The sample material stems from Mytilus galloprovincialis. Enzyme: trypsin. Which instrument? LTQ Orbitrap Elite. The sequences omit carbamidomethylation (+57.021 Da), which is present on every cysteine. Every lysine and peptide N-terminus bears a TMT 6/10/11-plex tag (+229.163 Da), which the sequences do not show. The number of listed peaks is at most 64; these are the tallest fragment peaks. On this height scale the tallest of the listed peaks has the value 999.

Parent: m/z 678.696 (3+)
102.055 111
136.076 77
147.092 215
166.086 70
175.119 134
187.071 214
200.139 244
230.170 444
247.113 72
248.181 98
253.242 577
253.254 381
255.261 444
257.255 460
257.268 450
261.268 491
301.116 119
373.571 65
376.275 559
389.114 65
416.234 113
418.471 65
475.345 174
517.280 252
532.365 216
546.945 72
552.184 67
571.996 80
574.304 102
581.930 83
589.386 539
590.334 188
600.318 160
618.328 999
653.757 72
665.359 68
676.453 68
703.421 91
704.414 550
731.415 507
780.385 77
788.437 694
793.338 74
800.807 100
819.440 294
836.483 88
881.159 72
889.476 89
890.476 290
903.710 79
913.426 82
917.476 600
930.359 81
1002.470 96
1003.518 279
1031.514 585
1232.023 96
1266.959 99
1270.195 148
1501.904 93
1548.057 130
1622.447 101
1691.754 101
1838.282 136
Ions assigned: y1 +K (376.275), y2 +V (475.345), y3 +G (532.365), y4 +G (589.386), y5 +N(+0.98) (704.414), y6 +D (819.440), y7 +A (890.476), b2 +GE (416.234), b3 +T (517.280), b4 +T (618.328), b5 +I (731.415), b6 +G (788.437), b7 +E (917.476), b8 +N (1031.514), b4-H2O (600.318), a4 (590.334), a5 (703.421), a7 (889.476), a8 (1003.518), GE internal (187.071), GEN internal (301.116), Imm-E (102.055), intact tag (230.170)
Shortlist:
* GETTIGENIADN(+0.98)GGVK	near certain
Calculated mass: 2033.0683 Da
Matched intensity: 57%
Precursor neutral mass: 2033.066 Da